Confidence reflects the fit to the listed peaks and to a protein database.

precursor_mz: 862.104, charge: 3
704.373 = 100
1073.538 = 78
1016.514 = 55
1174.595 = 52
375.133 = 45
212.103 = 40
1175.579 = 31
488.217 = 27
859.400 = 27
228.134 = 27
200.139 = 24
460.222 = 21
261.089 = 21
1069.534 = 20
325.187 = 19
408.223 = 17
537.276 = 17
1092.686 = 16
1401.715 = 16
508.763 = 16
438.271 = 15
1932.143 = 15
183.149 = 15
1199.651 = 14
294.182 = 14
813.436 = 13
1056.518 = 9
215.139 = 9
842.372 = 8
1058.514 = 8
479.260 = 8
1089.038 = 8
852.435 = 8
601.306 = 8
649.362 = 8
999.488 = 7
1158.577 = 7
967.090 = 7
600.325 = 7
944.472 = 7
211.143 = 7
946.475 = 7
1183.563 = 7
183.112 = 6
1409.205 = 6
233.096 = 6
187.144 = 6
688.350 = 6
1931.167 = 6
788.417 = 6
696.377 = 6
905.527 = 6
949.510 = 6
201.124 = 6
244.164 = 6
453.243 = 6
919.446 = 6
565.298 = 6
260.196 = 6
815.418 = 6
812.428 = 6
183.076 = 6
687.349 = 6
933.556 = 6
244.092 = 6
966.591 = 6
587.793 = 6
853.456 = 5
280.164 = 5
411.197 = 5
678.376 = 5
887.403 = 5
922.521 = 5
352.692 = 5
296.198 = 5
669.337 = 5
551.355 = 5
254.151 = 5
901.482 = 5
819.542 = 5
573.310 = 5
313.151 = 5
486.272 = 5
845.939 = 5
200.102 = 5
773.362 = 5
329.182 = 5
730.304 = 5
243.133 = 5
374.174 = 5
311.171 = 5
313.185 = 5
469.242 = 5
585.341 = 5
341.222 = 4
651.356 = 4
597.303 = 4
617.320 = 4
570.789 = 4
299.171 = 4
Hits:
1. MENILSGNPLLNLTGPSQPQANFK picked at isotope +1 (75%)
2. MENILSGNPLLN(+0.98)LTGPSQPQANFK (10%)
Measured neutral mass: 2583.290 Da (M+1 peak)
Assignments, assuming the first: 294.182 (y2), 408.223 (y3), 479.260 (y4), 704.373 (y6), 352.692 (y6²⁺), 1016.514 (y9), 508.763 (y9²⁺), 1073.538 (y10), 537.276 (y10²⁺), 1174.595 (y11), 587.793 (y11²⁺), 1401.715 (y13), 261.089 (b2), 375.133 (b3), 488.217 (b4), 601.306 (b5), 859.400 (b8), 1069.534 (b10), 687.349 (y6-NH3), 815.418 (y7-NH3), 999.488 (y9-NH3), 1056.518 (y10-NH3), 842.372 (b8-NH3), 233.096 (a2), 460.222 (a4), 573.310 (a5), 183.112 (int(LS-H2O)), 183.149 (int(PL-CO)), 187.144 (int(LT-CO)), 200.102 (int(QA)), 200.139 (int(NI-CO)), 201.124 (int(LS)), 211.143 (int(PL)), 212.103 (int(NP)), 215.139 (int(LT)), 228.134 (int(NI)), 244.092 (int(EN)), 311.171 (int(NLT-H2O)), 313.151 (int(PSQ)), 325.187 (int(NPL)), 329.182 (int(NLT)), 411.197 (int(PQAN)), 438.271 (int(NPLL)), 551.355 (int(PLLNL)), 688.350 (y6-NH3 isotope)

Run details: The sample originates from Homo sapiens. Conditions of this sample: material: cell lysate tryptic digest; method: 1D RP UHPLC-MS/MS, 600 min gradient. The enzyme used for digestion was trypsin. The technique used to fragment the peptides was HCD.